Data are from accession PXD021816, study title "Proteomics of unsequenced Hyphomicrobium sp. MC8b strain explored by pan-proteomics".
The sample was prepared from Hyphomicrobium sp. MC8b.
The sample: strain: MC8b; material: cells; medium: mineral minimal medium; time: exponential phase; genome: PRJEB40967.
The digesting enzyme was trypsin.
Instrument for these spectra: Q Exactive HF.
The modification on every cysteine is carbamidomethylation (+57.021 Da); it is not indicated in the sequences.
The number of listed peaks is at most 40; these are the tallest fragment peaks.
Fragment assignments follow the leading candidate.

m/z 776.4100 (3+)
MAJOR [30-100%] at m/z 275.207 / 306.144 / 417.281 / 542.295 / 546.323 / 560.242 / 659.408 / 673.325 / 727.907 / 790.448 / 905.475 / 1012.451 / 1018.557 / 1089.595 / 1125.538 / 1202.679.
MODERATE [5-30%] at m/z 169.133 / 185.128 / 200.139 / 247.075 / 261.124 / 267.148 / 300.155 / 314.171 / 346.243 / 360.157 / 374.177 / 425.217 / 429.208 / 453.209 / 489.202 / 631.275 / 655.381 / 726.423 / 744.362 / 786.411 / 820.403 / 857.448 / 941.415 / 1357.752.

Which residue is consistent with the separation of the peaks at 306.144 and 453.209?
Observed difference: 147.065. Matching residue: phenylalanine (F). Residue mass: 147.068.

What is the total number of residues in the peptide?
22 residues long.

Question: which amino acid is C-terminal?
The residue is lysine (K).

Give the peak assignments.
y2 275.207; y3 346.243; y4 417.281; y5 546.323; y6 659.408; y7 790.448; y8 905.475; y9 1018.557; y10 1089.595; y11 1202.679; b3 306.144; b4 453.209; b9 941.415; b10 1012.451; b11 1125.538; a4 425.217; int(AI) 185.128; int(AK) 200.139; int(DM) 247.075; int(DAI) 300.155; int(IEA) 314.171; int(LDM) 360.157; int(DMIE) 489.202

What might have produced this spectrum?
TGFFMGGKDAILALDMIEAAKK
Assignment confidence: 99%